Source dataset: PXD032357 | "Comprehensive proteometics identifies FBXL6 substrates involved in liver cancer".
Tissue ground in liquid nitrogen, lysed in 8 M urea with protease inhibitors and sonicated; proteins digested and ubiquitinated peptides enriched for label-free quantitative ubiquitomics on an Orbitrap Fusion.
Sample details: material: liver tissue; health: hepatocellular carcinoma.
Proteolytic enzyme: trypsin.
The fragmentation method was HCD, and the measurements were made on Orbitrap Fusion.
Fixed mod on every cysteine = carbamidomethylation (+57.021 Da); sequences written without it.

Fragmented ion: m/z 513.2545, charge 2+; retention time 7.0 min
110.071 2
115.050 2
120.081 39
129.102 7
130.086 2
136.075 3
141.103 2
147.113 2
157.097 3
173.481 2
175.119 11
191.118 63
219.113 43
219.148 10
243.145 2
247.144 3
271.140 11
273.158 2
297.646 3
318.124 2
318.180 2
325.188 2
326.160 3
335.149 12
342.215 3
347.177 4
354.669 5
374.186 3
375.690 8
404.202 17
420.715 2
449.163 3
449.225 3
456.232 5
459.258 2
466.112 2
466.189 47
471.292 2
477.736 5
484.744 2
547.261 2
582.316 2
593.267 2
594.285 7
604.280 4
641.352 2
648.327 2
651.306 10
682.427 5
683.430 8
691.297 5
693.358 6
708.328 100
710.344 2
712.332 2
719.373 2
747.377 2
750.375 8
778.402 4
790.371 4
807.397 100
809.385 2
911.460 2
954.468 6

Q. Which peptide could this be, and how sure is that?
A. AFVK[GG]MCR
Reliability: 0.99

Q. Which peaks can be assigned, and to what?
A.
120.081,F immonium
175.119,y1
191.118,a2
219.113,b2
219.148,internal FV-CO
247.144,internal FV
318.124,y2-NH3
318.180,b3
335.149,y2
342.215,internal VK[GG]
354.669,y4++
374.186,internal K[GG]M
404.202,y5++
449.163,y3-NH3
466.189,y3
477.736,y6++
691.297,y4-NH3
708.328,y4
790.371,y5-NH3
807.397,y5
954.468,y6

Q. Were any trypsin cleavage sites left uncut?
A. None.

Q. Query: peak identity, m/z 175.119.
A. Peak m/z 175.119 -> y1: the last residue (R), charge 1+.